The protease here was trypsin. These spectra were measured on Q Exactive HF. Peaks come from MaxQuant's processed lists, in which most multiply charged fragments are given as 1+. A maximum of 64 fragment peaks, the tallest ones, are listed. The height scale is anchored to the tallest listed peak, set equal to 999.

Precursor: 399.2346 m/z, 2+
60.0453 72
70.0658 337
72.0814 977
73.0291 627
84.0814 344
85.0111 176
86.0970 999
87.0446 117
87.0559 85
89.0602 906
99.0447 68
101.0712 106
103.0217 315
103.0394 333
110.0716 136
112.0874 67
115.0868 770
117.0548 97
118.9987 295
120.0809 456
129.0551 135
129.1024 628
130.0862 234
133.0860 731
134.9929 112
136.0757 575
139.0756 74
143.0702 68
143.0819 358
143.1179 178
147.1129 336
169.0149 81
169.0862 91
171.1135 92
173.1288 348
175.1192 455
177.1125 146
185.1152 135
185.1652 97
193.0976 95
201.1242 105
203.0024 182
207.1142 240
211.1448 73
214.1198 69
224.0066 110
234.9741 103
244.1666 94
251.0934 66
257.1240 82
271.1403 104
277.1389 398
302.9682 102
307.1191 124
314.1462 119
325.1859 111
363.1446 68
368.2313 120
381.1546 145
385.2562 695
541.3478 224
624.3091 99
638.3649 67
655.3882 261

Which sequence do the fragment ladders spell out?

The precursor at m/z 399.2346 with charge 2+ has a neutral mass of 796.455 Da.

y ladder from the C-terminus, baseline water + proton = 19.018:
y1 175.1192: +156.1014 = R
y3 385.2562: +210.1370 = a gap that fits L/I + P (order open)
y? 541.3478: +156.0916 = a gap that fits R, or G + V (order open)
y? 655.3882: +114.0404 = N
End of the y ladder to MH+: 142.07 = perhaps A + A

From the N-terminus, the b series, with one proton (1.007) as its origin:
b? 143.0819: +142.0746 = perhaps A + A
b? 257.1240: +114.0421 = N
b? 314.1462: +57.0222 = G

Joining the ladders at b 314.1462 and y 385.2562: 99.07 = V

Partial sequence: [142.0746]NGV[210.1370]R.

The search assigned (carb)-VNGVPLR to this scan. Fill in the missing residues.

The gap of 142.0746 is (carb)-V, calculated 142.074.
The gap of 210.1370 is PL, calculated 210.137.
The peptide's calculated mass is 796.456 Da.

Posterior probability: 0.90
Assignments: 70.07 = immonium P | 72.08 = immonium V | 86.10 = immonium L/I | 87.06 = immonium N | 112.09 = immonium R-NH3 | 115.09 = a1 | 143.08 = b1 | 175.12 = y1 | 257.12 = b2 | 271.14 = internal NGV | 314.15 = b3 | 368.23 = y3-NH3 | 385.26 = y3 | 541.35 = y5 | 638.36 = y6-NH3 | 655.39 = y6